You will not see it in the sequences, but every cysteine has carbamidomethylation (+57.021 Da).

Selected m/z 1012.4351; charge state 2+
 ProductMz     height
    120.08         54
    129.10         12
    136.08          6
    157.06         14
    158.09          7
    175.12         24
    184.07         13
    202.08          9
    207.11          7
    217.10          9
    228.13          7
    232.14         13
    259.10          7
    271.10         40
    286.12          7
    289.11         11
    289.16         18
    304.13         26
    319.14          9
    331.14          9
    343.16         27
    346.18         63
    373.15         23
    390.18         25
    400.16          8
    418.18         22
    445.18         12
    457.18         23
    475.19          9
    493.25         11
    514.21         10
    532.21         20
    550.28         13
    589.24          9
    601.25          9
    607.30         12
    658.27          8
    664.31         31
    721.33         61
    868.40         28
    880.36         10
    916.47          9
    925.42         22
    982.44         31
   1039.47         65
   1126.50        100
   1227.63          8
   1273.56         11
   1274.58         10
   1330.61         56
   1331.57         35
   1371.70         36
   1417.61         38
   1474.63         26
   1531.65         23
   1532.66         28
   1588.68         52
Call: GGSSFGGGSGFSGGGFGGGGFGGGR 99%
Formula: C86H118N28O30 | Monoisotopic mass: 2022.8569 Da | Intensity explained: 74% | Bond coverage: 22 of 24 | Species: Homo sapiens | Termini: one end was not made by the enzyme
Assigned peaks: [(175.12, "y1"), (232.14, "y2"), (289.16, "y3"), (346.18, "y4"), (493.25, "y5"), (550.28, "y6"), (607.30, "y7"), (664.31, "y8"), (721.33, "y9"), (868.40, "y10"), (925.42, "y11"), (982.44, "y12"), (1039.47, "y13"), (1126.50, "y14"), (1273.56, "y15"), (1330.61, "y16"), (1417.61, "y17"), (1474.63, "y18"), (1531.65, "y19"), (1588.68, "y20"), (202.08, "b3"), (289.11, "b4"), (158.09, "y1-NH3"), (184.07, "b3-H2O"), (271.10, "b4-H2O"), (418.18, "b5-H2O"), (475.19, "b6-H2O"), (532.21, "b7-H2O"), (589.24, "b8-H2O"), (880.36, "b11-H2O"), (259.10, "int(GGGS)"), (319.14, "int(FGGG)"), (120.08, "immonium F"), (1532.66, "y19 isotope")]

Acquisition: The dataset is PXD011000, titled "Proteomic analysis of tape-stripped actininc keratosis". Sample species: Homo sapiens. The sample: material: skin stratum corneum (tape strip); clinical group: normal skin. The protease used was trypsin. Run on Q Exactive, fragmented with HCD.